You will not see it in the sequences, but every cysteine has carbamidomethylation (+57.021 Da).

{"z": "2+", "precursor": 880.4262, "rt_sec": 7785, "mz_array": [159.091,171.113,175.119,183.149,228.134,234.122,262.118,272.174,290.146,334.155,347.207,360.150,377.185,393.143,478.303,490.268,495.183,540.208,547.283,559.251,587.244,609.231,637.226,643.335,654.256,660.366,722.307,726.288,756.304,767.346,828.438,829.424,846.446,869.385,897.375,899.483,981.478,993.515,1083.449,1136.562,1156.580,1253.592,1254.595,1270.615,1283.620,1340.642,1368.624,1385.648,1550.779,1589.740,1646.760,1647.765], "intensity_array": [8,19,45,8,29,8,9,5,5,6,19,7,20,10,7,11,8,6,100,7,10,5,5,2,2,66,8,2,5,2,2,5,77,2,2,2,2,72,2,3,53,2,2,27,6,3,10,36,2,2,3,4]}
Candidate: IGGFN(deam)NYFWIGLSDR
Estimated confidence: confident
Other candidates: none in contention
Modified residues: deamidation on N5
Elemental formula: C83H114N20O23
Calculated monoisotopic mass: 1758.8366 Da
Precursor mass error: +0.7 ppm
Intensity explained: 82%
Cleavages seen: 12 of 14
Neutral mass: 1758.838 Da
Fragment assignments: 159.09 imm W, 171.11 b2, 175.12 y1, 228.13 b3, 262.12 int(GGF), 290.15 y2, 334.16 int(FW), 360.15 y3-NH3, 393.14 int(N(deam)NY), 540.21 int(FN(deam)NY), 547.28 y5, 587.24 b6-NH3, 643.34 y6-NH3, 660.37 y6, 828.44 y7-H2O, 829.42 y7-NH3, 846.45 y7, 897.38 b8-NH3, 993.52 y8, 1083.45 b9-NH3, 1156.58 y9, 1253.59 y10-NH3, 1254.60 y10-NH3 isotope, 1270.62 y10, 1368.62 y11-NH3, 1385.65 y11, 1589.74 y13, 1646.76 y14, 1647.77 y14 isotope

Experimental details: Taxonomy: Salmo salar. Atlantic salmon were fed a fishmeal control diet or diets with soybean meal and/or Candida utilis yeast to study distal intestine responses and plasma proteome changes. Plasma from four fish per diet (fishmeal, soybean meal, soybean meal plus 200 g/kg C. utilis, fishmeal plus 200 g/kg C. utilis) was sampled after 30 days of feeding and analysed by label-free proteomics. Sample details: material: blood plasma. The protease used was trypsin. Source instrument: Q Exactive.